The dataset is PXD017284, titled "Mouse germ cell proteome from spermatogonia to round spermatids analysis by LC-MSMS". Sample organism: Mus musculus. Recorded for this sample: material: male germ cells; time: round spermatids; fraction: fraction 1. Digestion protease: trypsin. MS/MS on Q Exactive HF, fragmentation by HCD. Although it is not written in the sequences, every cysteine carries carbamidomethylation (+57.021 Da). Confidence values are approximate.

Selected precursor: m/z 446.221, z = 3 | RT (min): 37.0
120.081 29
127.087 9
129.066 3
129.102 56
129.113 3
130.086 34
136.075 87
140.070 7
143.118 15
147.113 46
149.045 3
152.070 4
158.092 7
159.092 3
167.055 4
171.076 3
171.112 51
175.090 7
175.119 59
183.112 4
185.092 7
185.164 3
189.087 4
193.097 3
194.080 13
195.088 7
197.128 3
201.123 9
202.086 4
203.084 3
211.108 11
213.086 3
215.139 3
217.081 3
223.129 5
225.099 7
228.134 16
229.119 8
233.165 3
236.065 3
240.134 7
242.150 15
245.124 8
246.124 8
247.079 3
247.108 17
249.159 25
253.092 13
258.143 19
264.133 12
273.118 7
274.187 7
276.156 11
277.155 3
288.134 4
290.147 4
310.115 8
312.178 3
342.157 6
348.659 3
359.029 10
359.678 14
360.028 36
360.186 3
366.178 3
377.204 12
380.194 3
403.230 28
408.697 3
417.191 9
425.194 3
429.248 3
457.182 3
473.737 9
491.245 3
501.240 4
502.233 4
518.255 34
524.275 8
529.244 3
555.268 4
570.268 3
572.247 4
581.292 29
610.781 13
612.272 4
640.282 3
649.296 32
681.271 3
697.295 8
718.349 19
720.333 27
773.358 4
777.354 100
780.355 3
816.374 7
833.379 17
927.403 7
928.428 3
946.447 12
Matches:
- VQYLDHGFTEK (prob. 99%)
Mods: none; Cleavages seen: 9 of 10; Observed mass: 1335.641 Da
What each peak is: 147.113: y1 | 276.156: y2 | 377.204: y3 | 524.275: y4 | 581.292: y5 | 718.349: y6 | 359.678: y6++ | 833.379: y7 | 417.191: y7++ | 946.447: y8 | 473.737: y8++ | 555.268: y9++ | 228.134: b2 | 129.102: y1-H2O | 130.086: y1-NH3 | 258.143: y2-H2O | 610.781: y10-NH3++ | 211.108: b2-NH3 | 310.115: int(DHG) | 342.157: int(HGF) | 366.178: int(LDH) | 457.182: int(DHGF) | 529.244: int(YLDH) | 120.081: immonium F | 136.075: immonium Y